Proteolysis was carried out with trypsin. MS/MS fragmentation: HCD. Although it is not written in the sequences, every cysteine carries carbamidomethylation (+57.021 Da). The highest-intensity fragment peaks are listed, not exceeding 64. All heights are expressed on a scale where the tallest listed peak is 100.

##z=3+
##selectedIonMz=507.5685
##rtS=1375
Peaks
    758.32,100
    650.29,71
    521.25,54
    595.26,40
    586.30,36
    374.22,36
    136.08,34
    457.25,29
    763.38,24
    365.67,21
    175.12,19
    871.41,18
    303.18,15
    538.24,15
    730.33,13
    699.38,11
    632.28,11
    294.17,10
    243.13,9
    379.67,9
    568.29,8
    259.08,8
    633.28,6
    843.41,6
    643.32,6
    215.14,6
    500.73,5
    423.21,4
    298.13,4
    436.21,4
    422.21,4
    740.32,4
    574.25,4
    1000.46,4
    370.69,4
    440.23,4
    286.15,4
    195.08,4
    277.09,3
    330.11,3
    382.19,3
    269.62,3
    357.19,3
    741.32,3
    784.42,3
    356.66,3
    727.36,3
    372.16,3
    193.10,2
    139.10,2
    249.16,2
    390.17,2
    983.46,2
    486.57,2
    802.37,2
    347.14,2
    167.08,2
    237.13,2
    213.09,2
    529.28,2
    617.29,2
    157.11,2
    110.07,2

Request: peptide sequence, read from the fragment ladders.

Precursor (3+) at m/z 507.5685: neutral mass 1519.684 Da.

y-ion ladder, read starting at the C-terminus, from H2O plus a proton (19.018):
y1 175.12: +156.10 = R
y2 303.18: +128.06 = Q
y3 374.22: +71.04 = A
y4 521.25: +147.03 = M(+15.99)
y5 650.29: +129.04 = E
y6 763.38: +113.09 = L/I
y8 983.46: +220.08 = possibly G + Y (order not shown)
End of the y ladder to MH+: 537.23 = unidentified residues

In the b series, reading runs from the N-terminus and begins at a proton (1.007):
b2 294.17: +293.16 = possibly H + R (order not shown)
b3 423.21: +129.04 = E
b4 538.24: +115.03 = D
b5 595.26: +57.02 = G
b6 758.32: +163.06 = Y
b7 871.41: +113.09 = L/I
b8 1000.46: +129.05 = E

Result: <293.16>EDGYLEM(+15.99)AQR, incomplete where a mass is shown. Read L as L or I.

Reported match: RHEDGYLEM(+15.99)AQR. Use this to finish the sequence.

RH accounts for the 293.16 gap (calc. 293.160).
Whole peptide: calculated 1519.684 Da, measured 1519.684.

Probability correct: 99%
Annotated peaks: b6 (758.32) | y5 (650.29) | y4 (521.25) | b5 (595.26) | y5-CH4SO (586.30) | y3 (374.22) | imm. Y (136.08) | y4-CH4SO (457.25) | y6 (763.38) | y1 (175.12) | b7 (871.41) | y2 (303.18) | b4 (538.24) | a6 (730.33) | y6-CH4SO (699.38) | y5-H2O (632.28) | b2 (294.17) | internal LE (243.13) | b6²⁺ (379.67) | internal EM(+15.99)-H2O (259.08) | a7 (843.41) | internal LE-CO (215.14) | b8²⁺ (500.73) | b3 (423.21) | b5²⁺ (298.13) | b7²⁺ (436.21) | b9²⁺ (574.25) | b8 (1000.46) | y2-NH3 (286.15) | internal EM(+15.99) (277.09) | y6²⁺ (382.19) | b4²⁺ (269.62) | internal LEM(+15.99)-H2O (372.16) | internal LEM(+15.99) (390.17) | y8 (983.46) | internal M(+15.99)AQ (347.14) | y1-H2O (157.11) | imm. H (110.07)